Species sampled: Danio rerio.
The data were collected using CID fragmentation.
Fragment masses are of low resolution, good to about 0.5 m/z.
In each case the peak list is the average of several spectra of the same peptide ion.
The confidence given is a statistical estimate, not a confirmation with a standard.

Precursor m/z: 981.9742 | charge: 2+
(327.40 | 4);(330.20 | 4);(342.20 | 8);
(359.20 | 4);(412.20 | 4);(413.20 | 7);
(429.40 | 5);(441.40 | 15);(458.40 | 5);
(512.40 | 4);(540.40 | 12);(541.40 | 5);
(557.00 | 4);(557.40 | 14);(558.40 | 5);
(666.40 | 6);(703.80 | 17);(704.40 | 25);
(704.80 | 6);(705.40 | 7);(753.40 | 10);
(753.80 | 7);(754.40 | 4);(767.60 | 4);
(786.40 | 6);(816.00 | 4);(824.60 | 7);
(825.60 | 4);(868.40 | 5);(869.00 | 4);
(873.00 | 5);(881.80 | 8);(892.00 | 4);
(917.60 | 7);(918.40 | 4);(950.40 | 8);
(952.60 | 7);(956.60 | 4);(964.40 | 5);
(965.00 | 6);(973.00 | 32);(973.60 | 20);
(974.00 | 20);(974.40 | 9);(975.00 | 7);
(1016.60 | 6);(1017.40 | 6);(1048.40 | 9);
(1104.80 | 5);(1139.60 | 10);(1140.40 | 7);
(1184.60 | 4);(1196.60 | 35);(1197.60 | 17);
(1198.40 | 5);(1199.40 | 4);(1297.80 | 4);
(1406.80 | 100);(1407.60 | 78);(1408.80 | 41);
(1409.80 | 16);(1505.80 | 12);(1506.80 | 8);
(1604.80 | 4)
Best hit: QVMVVPIGPTC[+57.0215]DEYAQR 99%
Modified residues: carbamidomethylation on C11
Molecular formula: C84H135N23O27S2
Explained intensity: 48%
Order taken from the database: Q1-V2, P6-I7, P9-D12, E13-R17
Labelled peaks: 342.20 (b3-NH3+) | 359.20 (b3+) | 441.40 (b4-NH3+) | 458.40 (b4+) | 540.40 (b5-NH3+) | 541.40 (b5-NH3+ isotope) | 557.40 (b5+) | 558.40 (b5+ isotope) | 666.40 (y5+) | 703.80 (y12++) | 753.40 (y13++) | 767.60 (b7+) | 824.60 (b8+) | 825.60 (b8+ isotope) | 868.40 (y15++) | 973.00 (p-H2O++) | 1139.60 (y9+) | 1140.40 (y9+ isotope) | 1196.60 (y10+) | 1197.60 (y10+ isotope) | 1297.80 (b12+) | 1406.80 (y12+) | 1505.80 (y13+) | 1506.80 (y13+ isotope) | 1604.80 (y14+)